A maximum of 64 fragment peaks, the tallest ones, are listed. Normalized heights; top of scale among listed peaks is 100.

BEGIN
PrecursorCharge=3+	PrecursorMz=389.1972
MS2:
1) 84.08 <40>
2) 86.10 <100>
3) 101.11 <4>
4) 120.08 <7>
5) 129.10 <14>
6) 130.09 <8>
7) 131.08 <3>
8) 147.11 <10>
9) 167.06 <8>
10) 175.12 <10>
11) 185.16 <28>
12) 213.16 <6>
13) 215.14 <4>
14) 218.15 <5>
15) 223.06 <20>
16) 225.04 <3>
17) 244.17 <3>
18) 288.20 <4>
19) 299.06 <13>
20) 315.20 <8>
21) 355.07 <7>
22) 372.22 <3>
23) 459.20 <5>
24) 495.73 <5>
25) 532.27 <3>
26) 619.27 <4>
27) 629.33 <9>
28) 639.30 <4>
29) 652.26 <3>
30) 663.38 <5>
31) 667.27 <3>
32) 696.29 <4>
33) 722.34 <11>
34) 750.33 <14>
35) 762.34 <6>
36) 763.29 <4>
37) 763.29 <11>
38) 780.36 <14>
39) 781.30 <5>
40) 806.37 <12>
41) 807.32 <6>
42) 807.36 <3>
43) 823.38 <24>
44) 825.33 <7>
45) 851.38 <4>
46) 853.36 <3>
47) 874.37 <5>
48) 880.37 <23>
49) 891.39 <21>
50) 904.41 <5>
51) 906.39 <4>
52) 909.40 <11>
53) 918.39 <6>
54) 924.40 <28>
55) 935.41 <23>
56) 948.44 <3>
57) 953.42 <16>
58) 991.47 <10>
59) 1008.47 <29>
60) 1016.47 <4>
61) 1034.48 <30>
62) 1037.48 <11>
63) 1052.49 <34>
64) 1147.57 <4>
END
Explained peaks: 147.11 y1 +K, 218.15 y2 +A, 315.20 y3 +P, 953.42 y9, 1052.49 y10 +V, 213.16 b2 +LV, 750.33 b7, 851.38 b8 +T, 948.44 b9 +P, 129.10 y1-18, 130.09 y1-17, 935.41 y9-18, 1034.48 y10-18, 185.16 a2, 722.34 a7, 823.38 a8, 84.08 imm. K-17, 86.10 imm. L/I, 101.11 imm. K
Potential peptides:
- LVELGAETPAK with a calcium ion in place of two protons (+37.947 Da) (unlocalised) (good)
Precursor neutral mass: 1164.570 Da

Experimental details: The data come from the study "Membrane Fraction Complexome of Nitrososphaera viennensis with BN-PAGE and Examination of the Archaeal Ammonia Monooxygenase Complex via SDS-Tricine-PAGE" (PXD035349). organism=Nitrososphaera viennensis EN76. The study characterises the membrane protein complexes of the ammonia-oxidizing archaeon Nitrososphaera viennensis to determine the subunit composition of the ammonia monooxygenase (AMO) complex. Membrane proteins from bioreactor-grown cells were separated by blue native PAGE, and gel bands were analysed by proteomics. The main AMO band was further resolved by SDS-Tricine-PAGE, and an AmoC band was digested with trypsin, chymotrypsin or GluC to distinguish AmoC homologs. Experimental condition: strain: EN76; material: membrane fraction; medium: freshwater medium with ammonium chloride and pyruvate; setting: continuous bioreactor culture; extract: n-dodecyl-beta-D-maltoside solubilised membrane proteins, gel bands. For digestion, trypsin was used. Data were collected on Q Exactive HF. The software merged each recognised isotope cluster into one peak at charge 1.